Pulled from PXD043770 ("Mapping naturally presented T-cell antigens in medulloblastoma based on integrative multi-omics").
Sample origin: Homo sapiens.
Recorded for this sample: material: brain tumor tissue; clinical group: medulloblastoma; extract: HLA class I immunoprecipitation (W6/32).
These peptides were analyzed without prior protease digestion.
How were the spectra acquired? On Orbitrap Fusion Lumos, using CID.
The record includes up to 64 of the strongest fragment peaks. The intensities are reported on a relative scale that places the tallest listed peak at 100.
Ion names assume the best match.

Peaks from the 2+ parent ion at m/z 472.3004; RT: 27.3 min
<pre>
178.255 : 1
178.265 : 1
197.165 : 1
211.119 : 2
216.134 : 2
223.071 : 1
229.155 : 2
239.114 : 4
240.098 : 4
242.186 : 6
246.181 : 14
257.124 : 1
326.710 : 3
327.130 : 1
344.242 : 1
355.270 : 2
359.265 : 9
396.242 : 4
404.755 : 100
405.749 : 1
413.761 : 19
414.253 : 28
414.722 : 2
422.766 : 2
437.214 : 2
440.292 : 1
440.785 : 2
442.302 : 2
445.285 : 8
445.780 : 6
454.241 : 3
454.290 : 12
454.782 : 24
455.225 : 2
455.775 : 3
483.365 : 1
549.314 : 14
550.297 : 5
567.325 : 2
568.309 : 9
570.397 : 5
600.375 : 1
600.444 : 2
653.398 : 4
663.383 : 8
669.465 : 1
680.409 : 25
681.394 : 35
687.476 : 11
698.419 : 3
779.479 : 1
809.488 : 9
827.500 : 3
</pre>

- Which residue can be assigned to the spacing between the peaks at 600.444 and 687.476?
  The interval measures 87.032 and matches serine (S), residue mass 87.032.

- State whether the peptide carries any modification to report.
  No, there is none to report.

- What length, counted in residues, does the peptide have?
  Peptide length = 8 residues.

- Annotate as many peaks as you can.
  246.181 y2 +KV; 359.265 y3 +L; 600.444 y5 +KI; 687.476 y6 +S; 344.242 y6(2+); 257.124 b2 +QQ; 698.419 b6; 413.761 b7(2+) +K; 229.155 y2-NH3; 669.465 y6-H2O; 239.114 b2-H2O; 240.098 b2-NH3; 327.130 b3-NH3; 454.241 b4-H2O; 455.225 b4-NH3; 567.325 b5-H2O; 568.309 b5-NH3; 680.409 b6-H2O; 681.394 b6-NH3; 809.488 b7-NH3; 404.755 b7-H2O(2+); 216.134 internal-SK; 242.186 internal-KI; 355.270 internal-KIL; 442.302 internal-SKIL; 483.365 internal-KILK

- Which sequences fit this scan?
  #1 QQSKILKV 98%

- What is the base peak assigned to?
  It is b7-H2O(2+) at m/z 404.755: the first 7 residues (QQSKILK), charge 2+ after loss of water.

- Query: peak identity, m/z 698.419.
  The ion b6 gives the peak at m/z 698.419; it corresponds to the first 6 residues (QQSKIL), charge 1+.

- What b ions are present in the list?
  b2, b6 and b7.

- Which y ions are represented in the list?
  y2, y3, y5 and y6.